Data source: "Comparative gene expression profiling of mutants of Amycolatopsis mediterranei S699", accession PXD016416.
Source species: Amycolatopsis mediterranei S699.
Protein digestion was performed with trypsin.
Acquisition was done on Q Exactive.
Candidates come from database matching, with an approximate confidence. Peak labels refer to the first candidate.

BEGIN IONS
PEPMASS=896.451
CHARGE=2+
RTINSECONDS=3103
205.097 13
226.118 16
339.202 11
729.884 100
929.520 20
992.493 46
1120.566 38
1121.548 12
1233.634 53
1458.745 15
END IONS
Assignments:
mz,ion
992.493,y8
1120.566,y9 +Q
1233.634,y10 +L
1458.745,y13 +PGA
729.884,y13²⁺
205.097,b2 +FG
226.118,int. PGA
339.202,int. PGAL
Best match: FGEPGALQFDDVELVR
Certainty: fairly high
Not ruled out: nothing close
Modified residues: none
Theoretical neutral mass: 1790.8839 Da
Explained intensity: 90%
Bond coverage: 5 of 15
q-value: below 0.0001
Species: Amycolatopsis mediterranei